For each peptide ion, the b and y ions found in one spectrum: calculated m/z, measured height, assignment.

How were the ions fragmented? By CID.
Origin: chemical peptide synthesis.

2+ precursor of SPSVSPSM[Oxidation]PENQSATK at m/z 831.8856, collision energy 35
#1 picco 248.160: 1 <y2>
#2 picco 272.124: 2 <b3>
#3 picco 319.198: 1 <y3>
#4 picco 371.193: 5 <b4>
#5 picco 406.230: 4 <y4>
#6 picco 437.717: 1 <y8^2>
#7 picco 458.225: 16 <b5>
#8 picco 511.235: 1 <y9^2>
#9 picco 534.288: 3 <y5>
#10 picco 555.277: 1 <b6>
#11 picco 603.277: 25 <y11^2>
#12 picco 642.309: 2 <b7>
#13 picco 646.793: 24 <y12^2>
#14 picco 648.331: 6 <y6>
#15 picco 696.327: 3 <y13^2>
#16 picco 739.843: 7 <y14^2>
#17 picco 777.374: 1 <y7>
#18 picco 788.370: 5 <y15^2>
#19 picco 789.345: 15 <b8>
#20 picco 874.427: 62 <y8>
#21 picco 886.398: 1 <b9>
#22 picco 1015.440: 3 <b10>
#23 picco 1021.462: 7 <y9>
#24 picco 1108.494: 6 <y10>
#25 picco 1129.483: 2 <b11>
#26 picco 1205.547: 100 <y11>
#27 picco 1257.542: 3 <b12>
#28 picco 1292.579: 62 <y12>
#29 picco 1344.574: 1 <b13>
#30 picco 1391.647: 3 <y13>
#31 picco 1415.611: 3 <b14>
#32 picco 1478.679: 3 <y14>
#33 picco 1516.658: 2 <b15>

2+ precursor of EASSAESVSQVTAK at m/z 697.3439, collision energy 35
#1 picco 201.087: 1 <b2>
#2 picco 218.150: 5 <y2>
#3 picco 288.119: 3 <b3>
#4 picco 319.198: 22 <y3>
#5 picco 366.716: 1 <y7^2>
#6 picco 375.151: 3 <b4>
#7 picco 410.232: 17 <y8^2>
#8 picco 418.266: 17 <y4>
#9 picco 446.188: 7 <b5>
#10 picco 510.272: 1 <y10^2>
#11 picco 546.325: 18 <y5>
#12 picco 553.788: 2 <y11^2>
#13 picco 575.231: 11 <b6>
#14 picco 597.304: 12 <y12^2>
#15 picco 633.357: 100 <y6>
#16 picco 662.263: 6 <b7>
#17 picco 732.425: 28 <y7>
#18 picco 761.331: 12 <b8>
#19 picco 819.457: 72 <y8>
#20 picco 848.363: 4 <b9>
#21 picco 948.500: 63 <y9>
#22 picco 976.422: 7 <b10>
#23 picco 1019.537: 17 <y10>
#24 picco 1075.490: 15 <b11>
#25 picco 1106.569: 10 <y11>
#26 picco 1176.538: 9 <b12>
#27 picco 1193.601: 9 <y12>
#28 picco 1247.575: 4 <b13>

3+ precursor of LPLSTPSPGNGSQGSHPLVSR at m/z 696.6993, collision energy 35
#1 picco 211.144: 3 <b2>
#2 picco 262.151: 3 <y2>
#3 picco 286.182: 1 <y5^2>
#4 picco 324.228: 5 <b3>
#5 picco 354.711: 2 <y6^2>
#6 picco 361.219: 2 <y3>
#7 picco 398.227: 2 <y7^2>
#8 picco 411.260: 3 <b4>
#9 picco 426.738: 2 <y8^2>
#10 picco 474.303: 1 <y4>
#11 picco 490.767: 1 <y9^2>
#12 picco 512.308: 10 <b5>
#13 picco 534.283: 1 <y10^2>
#14 picco 562.794: 3 <y11^2>
#15 picco 571.356: 20 <y5>
#16 picco 609.361: 3 <b6>
#17 picco 708.415: 4 <y6>
#18 picco 740.369: 3 <y15^2>
#19 picco 759.371: 6 <b16^2>
#20 picco 788.895: 100 <y16^2>
#21 picco 795.447: 3 <y7>
#22 picco 839.419: 17 <y17^2>
#23 picco 850.467: 2 <b9>
#24 picco 852.469: 7 <y8>
#25 picco 864.439: 2 <b18^2>
#26 picco 882.935: 27 <y18^2>
#27 picco 913.973: 3 <b19^2>
#28 picco 939.477: 8 <y19^2>
#29 picco 957.489: 2 <b20^2>
#30 picco 964.510: 1 <b10>
#31 picco 980.527: 4 <y9>
#32 picco 988.003: 2 <y20^2>
#33 picco 1021.531: 1 <b11>
#34 picco 1067.559: 2 <y10>
#35 picco 1108.563: 1 <b12>
#36 picco 1124.581: 1 <y11>
#37 picco 1236.622: 1 <b13>
#38 picco 1238.624: 1 <y12>
#39 picco 1293.643: 1 <b14>
#40 picco 1295.645: 1 <y13>
#41 picco 1380.675: 1 <b15>
#42 picco 1392.698: 1 <y14>
#43 picco 1479.730: 1 <y15>

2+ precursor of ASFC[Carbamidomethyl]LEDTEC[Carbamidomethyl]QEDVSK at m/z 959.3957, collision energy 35
#1 picco 306.145: 3 <b3>
#2 picco 333.213: 8 <y3>
#3 picco 448.240: 24 <y4>
#4 picco 466.175: 7 <b4>
#5 picco 548.235: 1 <y9^2>
#6 picco 577.283: 23 <y5>
#7 picco 579.260: 14 <b5>
#8 picco 670.270: 2 <y11^2>
#9 picco 705.341: 22 <y6>
#10 picco 708.302: 22 <b6>
#11 picco 726.812: 2 <y12^2>
#12 picco 806.827: 40 <y13^2>
#13 picco 823.329: 24 <b7>
#14 picco 865.372: 68 <y7>
#15 picco 880.361: 52 <y14^2>
#16 picco 923.877: 4 <y15^2>
#17 picco 924.377: 29 <b8>
#18 picco 994.415: 48 <y8>
#19 picco 1053.419: 20 <b9>
#20 picco 1095.462: 56 <y9>
#21 picco 1210.489: 100 <y10>
#22 picco 1213.450: 11 <b10>
#23 picco 1339.532: 79 <y11>
#24 picco 1341.509: 25 <b11>
#25 picco 1452.616: 35 <y12>
#26 picco 1470.551: 23 <b12>
#27 picco 1585.578: 13 <b13>
#28 picco 1612.646: 6 <y13>
#29 picco 1684.646: 41 <b14>
#30 picco 1759.715: 1 <y14>
#31 picco 1771.679: 11 <b15>

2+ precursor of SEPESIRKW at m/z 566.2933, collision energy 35
#1 picco 205.097: 1 <y1>
#2 picco 217.082: 2 <b2>
#3 picco 301.692: 1 <y4^2>
#4 picco 314.135: 1 <b3>
#5 picco 333.192: 1 <y2>
#6 picco 345.208: 1 <y5^2>
#7 picco 409.730: 1 <y6^2>
#8 picco 443.177: 1 <b4>
#9 picco 458.256: 100 <y7^2>
#10 picco 464.248: 1 <b8^2>
#11 picco 489.293: 2 <y3>
#12 picco 522.777: 1 <y8^2>
#13 picco 530.209: 1 <b5>
#14 picco 602.377: 1 <y4>
#15 picco 643.293: 1 <b6>
#16 picco 689.409: 8 <y5>
#17 picco 799.394: 1 <b7>
#18 picco 818.452: 2 <y6>
#19 picco 915.505: 10 <y7>
#20 picco 927.489: 2 <b8>

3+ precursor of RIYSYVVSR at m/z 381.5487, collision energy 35
#1 picco 175.119: 11 <y1>
#2 picco 181.113: 10 <y3^2>
#3 picco 217.132: 2 <b3^2>
#4 picco 230.648: 18 <y4^2>
#5 picco 262.151: 18 <y2>
#6 picco 270.192: 4 <b2>
#7 picco 312.179: 7 <y5^2>
#8 picco 342.179: 12 <b5^2>
#9 picco 355.695: 4 <y6^2>
#10 picco 361.219: 100 <y3>
#11 picco 391.713: 33 <b6^2>
#12 picco 433.256: 4 <b3>
#13 picco 441.248: 15 <b7^2>
#14 picco 460.288: 40 <y4>
#15 picco 493.769: 4 <y8^2>
#16 picco 520.288: 23 <b4>
#17 picco 623.351: 1 <y5>
#18 picco 683.351: 37 <b5>
#19 picco 710.383: 1 <y6>
#20 picco 782.420: 6 <b6>
#21 picco 881.488: 1 <b7>
#22 picco 968.520: 1 <b8>

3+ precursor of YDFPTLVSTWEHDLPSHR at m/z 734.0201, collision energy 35
#1 picco 248.635: 1 <y4^2>
#2 picco 279.098: 6 <b2>
#3 picco 312.178: 1 <y2>
#4 picco 399.210: 1 <y3>
#5 picco 426.166: 6 <b3>
#6 picco 431.220: 1 <y7^2>
#7 picco 496.263: 4 <y4>
#8 picco 523.219: 1 <b4>
#9 picco 588.781: 2 <y9^2>
#10 picco 609.347: 3 <y5>
#11 picco 624.266: 1 <b5>
#12 picco 639.305: 4 <y10^2>
#13 picco 682.821: 11 <y11^2>
#14 picco 737.350: 1 <b6>
#15 picco 788.897: 6 <y13^2>
#16 picco 796.357: 1 <b13^2>
#17 picco 836.419: 3 <b7>
#18 picco 839.421: 13 <y14^2>
#19 picco 861.433: 3 <y7>
#20 picco 887.947: 100 <y15^2>
#21 picco 901.425: 1 <b15^2>
#22 picco 923.451: 1 <b8>
#23 picco 944.941: 1 <b16^2>
#24 picco 961.481: 38 <y16^2>
#25 picco 990.475: 1 <y8>
#26 picco 1013.471: 1 <b17^2>
#27 picco 1018.995: 8 <y17^2>
#28 picco 1024.499: 1 <b9>
#29 picco 1176.554: 1 <y9>
#30 picco 1210.578: 1 <b10>
#31 picco 1277.602: 1 <y10>
#32 picco 1339.620: 1 <b11>
#33 picco 1364.634: 1 <y11>
#34 picco 1463.703: 1 <y12>
#35 picco 1591.706: 1 <b13>
#36 picco 1704.790: 1 <b14>

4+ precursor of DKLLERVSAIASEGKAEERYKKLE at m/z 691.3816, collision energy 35
#1 picco 195.123: 1 <y3^2>
#2 picco 227.471: 4 <y5^3>
#3 picco 244.129: 6 <b2>
#4 picco 259.171: 2 <y4^2>
#5 picco 261.145: 6 <y2>
#6 picco 279.504: 1 <y6^3>
#7 picco 285.508: 1 <b7^3>
#8 picco 300.174: 2 <b5^2>
#9 picco 314.519: 1 <b8^3>
#10 picco 322.519: 5 <y7^3>
#11 picco 338.198: 1 <b9^3>
#12 picco 357.213: 13 <b3>
#13 picco 365.533: 1 <y8^3>
#14 picco 378.224: 2 <b6^2>
#15 picco 389.212: 12 <y9^3>
#16 picco 389.239: 12 <y3>
#17 picco 399.571: 3 <b11^3>
#18 picco 418.753: 6 <y6^2>
#19 picco 427.758: 3 <b7^2>
#20 picco 450.917: 3 <y11^3>
#21 picco 470.297: 9 <b4>
#22 picco 471.274: 6 <b8^2>
#23 picco 471.596: 6 <b13^3>
#24 picco 483.274: 64 <y7^2>
#25 picco 493.932: 3 <y12^3>
#26 picco 506.793: 14 <b9^2>
#27 picco 517.334: 5 <y4>
#28 picco 522.942: 15 <y13^3>
#29 picco 533.302: 9 <b15^3>
#30 picco 546.621: 12 <y14^3>
#31 picco 547.796: 7 <y8^2>
#32 picco 563.335: 20 <b10^2>
#33 picco 583.314: 15 <y9^2>
#34 picco 584.316: 19 <y15^3>
#35 picco 598.854: 23 <b11^2>
#36 picco 599.340: 23 <b5>
#37 picco 599.995: 14 <b17^3>
#38 picco 637.006: 11 <y17^3>
#39 picco 642.370: 23 <b12^2>
#40 picco 647.362: 11 <y10^2>
#41 picco 675.872: 35 <y11^2>
#42 picco 680.398: 15 <y5>
#43 picco 695.043: 2 <b19^3>
#44 picco 706.891: 9 <b13^2>
#45 picco 722.062: 25 <y19^3>
#46 picco 735.402: 7 <b14^2>
#47 picco 740.394: 22 <y12^2>
#48 picco 749.397: 4 <b20^3>
#49 picco 755.441: 10 <b6>
#50 picco 783.910: 64 <y13^2>
#51 picco 792.096: 59 <b21^3>
#52 picco 799.449: 8 <b15^2>
#53 picco 819.428: 100 <y14^2>
#54 picco 834.794: 56 <b22^3>
#55 picco 834.968: 56 <b16^2>
#56 picco 836.499: 11 <y6>
#57 picco 854.509: 7 <b7>
#58 picco 872.489: 32 <b23^3>
#59 picco 875.970: 16 <y15^2>
#60 picco 883.164: 4 <y23^3>
#61 picco 899.489: 61 <b17^2>
#62 picco 911.489: 23 <y16^2>
#63 picco 941.541: 4 <b8>
#64 picco 955.005: 15 <y17^2>
#65 picco 964.010: 18 <b18^2>
#66 picco 965.541: 7 <y7>
#67 picco 1004.539: 7 <y18^2>
#68 picco 1012.579: 11 <b9>
#69 picco 1082.590: 2 <y19^2>
#70 picco 1094.584: 4 <y8>
#71 picco 1123.592: 2 <b20^2>
#72 picco 1125.663: 7 <b10>
#73 picco 1165.621: 7 <y9>
#74 picco 1187.640: 1 <b21^2>
#75 picco 1196.700: 4 <b11>
#76 picco 1203.653: 1 <y21^2>
#77 picco 1251.687: 1 <b22^2>
#78 picco 1283.732: 1 <b12>
#79 picco 1293.716: 1 <y10>
#80 picco 1324.243: 1 <y23^2>
#81 picco 1350.738: 1 <y11>
#82 picco 1412.774: 1 <b13>
#83 picco 1469.796: 1 <b14>
#84 picco 1637.849: 1 <y14>

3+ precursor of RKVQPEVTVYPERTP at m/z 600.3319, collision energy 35
#1 picco 187.113: 1 <y3^2>
#2 picco 192.640: 1 <b3^2>
#3 picco 217.118: 1 <y2>
#4 picco 256.669: 1 <b4^2>
#5 picco 285.203: 1 <b2>
#6 picco 300.161: 20 <y5^2>
#7 picco 305.195: 1 <b5^2>
#8 picco 369.716: 8 <b6^2>
#9 picco 373.219: 11 <y3>
#10 picco 381.693: 21 <y6^2>
#11 picco 384.272: 7 <b3>
#12 picco 419.251: 24 <b7^2>
#13 picco 469.775: 18 <b8^2>
#14 picco 481.751: 2 <y8^2>
#15 picco 502.262: 16 <y4>
#16 picco 512.330: 15 <b4>
#17 picco 519.309: 83 <b9^2>
#18 picco 531.285: 2 <y9^2>
#19 picco 599.315: 1 <y5>
#20 picco 609.383: 1 <b5>
#21 picco 644.333: 4 <y11^2>
#22 picco 649.367: 2 <b11^2>
#23 picco 708.362: 1 <y12^2>
#24 picco 713.888: 3 <b12^2>
#25 picco 738.426: 4 <b6>
#26 picco 762.378: 100 <y6>
#27 picco 791.939: 4 <b13^2>
#28 picco 837.494: 8 <b7>
#29 picco 842.462: 13 <b14^2>
#30 picco 861.446: 15 <y7>
#31 picco 938.542: 4 <b8>
#32 picco 962.494: 12 <y8>
#33 picco 1037.610: 9 <b9>
#34 picco 1061.563: 3 <y9>
#35 picco 1200.674: 3 <b10>

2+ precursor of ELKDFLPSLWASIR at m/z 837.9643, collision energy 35
#1 picco 243.134: 1 <b2>
#2 picco 288.203: 1 <y2>
#3 picco 371.229: 1 <b3>
#4 picco 375.235: 2 <y3>
#5 picco 422.234: 1 <b7^2>
#6 picco 446.272: 3 <y4>
#7 picco 486.256: 5 <b4>
#8 picco 521.806: 1 <y9^2>
#9 picco 522.292: 1 <b9^2>
#10 picco 595.340: 1 <y10^2>
#11 picco 615.332: 5 <b10^2>
#12 picco 632.352: 8 <y5>
#13 picco 633.324: 7 <b5>
#14 picco 694.366: 2 <b12^2>
#15 picco 716.901: 18 <y12^2>
#16 picco 745.436: 2 <y6>
#17 picco 746.408: 23 <b6>
#18 picco 773.443: 10 <y13^2>
#19 picco 832.468: 2 <y7>
#20 picco 929.520: 100 <y8>
#21 picco 930.493: 41 <b8>
#22 picco 1042.604: 16 <y9>
#23 picco 1043.577: 10 <b9>
#24 picco 1189.673: 12 <y10>
#25 picco 1229.656: 1 <b10>
#26 picco 1300.694: 2 <b11>
#27 picco 1304.700: 17 <y11>
#28 picco 1387.726: 1 <b12>
#29 picco 1432.795: 2 <y12>
#30 picco 1500.810: 2 <b13>
#31 picco 1545.879: 1 <y13>

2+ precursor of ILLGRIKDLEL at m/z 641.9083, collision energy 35
#1 picco 227.175: 29 <b2>
#2 picco 261.145: 7 <y2>
#3 picco 277.195: 1 <b5^2>
#4 picco 309.179: 1 <y5^2>
#5 picco 340.259: 9 <b3>
#6 picco 374.229: 12 <y3>
#7 picco 397.281: 6 <b4>
#8 picco 397.784: 9 <b7^2>
#9 picco 455.298: 13 <b8^2>
#10 picco 472.282: 10 <y8^2>
#11 picco 489.255: 5 <y4>
#12 picco 511.840: 16 <b9^2>
#13 picco 528.824: 49 <y9^2>
#14 picco 553.382: 30 <b5>
#15 picco 576.361: 90 <b10^2>
#16 picco 585.366: 100 <y10^2>
#17 picco 617.350: 12 <y5>
#18 picco 666.466: 16 <b6>
#19 picco 730.435: 5 <y6>
#20 picco 794.561: 65 <b7>
#21 picco 886.536: 3 <y7>
#22 picco 909.588: 70 <b8>
#23 picco 943.557: 30 <y8>
#24 picco 1022.672: 29 <b9>
#25 picco 1056.641: 51 <y9>
#26 picco 1151.715: 3 <b10>
#27 picco 1169.725: 3 <y10>